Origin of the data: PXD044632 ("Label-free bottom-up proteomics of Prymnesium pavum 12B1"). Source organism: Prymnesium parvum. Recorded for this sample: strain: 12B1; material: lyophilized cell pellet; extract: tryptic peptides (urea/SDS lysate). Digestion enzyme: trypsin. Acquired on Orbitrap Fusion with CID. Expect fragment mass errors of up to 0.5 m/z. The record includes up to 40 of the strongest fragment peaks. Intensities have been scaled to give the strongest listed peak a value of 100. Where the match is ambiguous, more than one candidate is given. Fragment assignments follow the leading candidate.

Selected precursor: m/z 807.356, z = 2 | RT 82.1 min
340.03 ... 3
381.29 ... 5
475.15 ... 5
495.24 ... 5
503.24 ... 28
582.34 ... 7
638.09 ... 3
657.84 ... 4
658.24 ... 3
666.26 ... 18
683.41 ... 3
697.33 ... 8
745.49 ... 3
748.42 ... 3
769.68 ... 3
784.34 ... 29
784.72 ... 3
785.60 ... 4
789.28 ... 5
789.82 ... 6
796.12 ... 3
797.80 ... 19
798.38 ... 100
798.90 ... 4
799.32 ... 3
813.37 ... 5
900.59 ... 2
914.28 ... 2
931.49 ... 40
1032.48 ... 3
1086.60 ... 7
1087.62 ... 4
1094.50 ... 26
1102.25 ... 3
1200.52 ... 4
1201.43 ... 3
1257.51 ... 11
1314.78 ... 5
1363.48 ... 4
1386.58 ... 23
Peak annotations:
m/z 381.29: y3+ +FSK
m/z 495.24: y4+ +N
m/z 582.34: y5+ +S
m/z 697.33: y6+ +D
m/z 784.34: y7+ +S
m/z 931.49: y8+ +F
m/z 1094.50: y9+ +Y
m/z 1257.51: y10+ +Y
m/z 1386.58: y11+ +E
m/z 683.41: b5+
m/z 1032.48: b8+ +FSD
m/z 503.24: b4-NH3+
m/z 666.26: b5-NH3+
m/z 813.37: b6-NH3+
m/z 1363.48: b11-NH3+
m/z 798.38: p-H2O++
Matches:
- QVEYYFSDSNFSK (confident, 99%)
Modifications: none | Molecular formula: C74H100N16O25 | Theoretical neutral mass: 1612.7046 Da | Neutral mass: 1612.697 Da | Order taken from the database: Q1-V2, F11-K13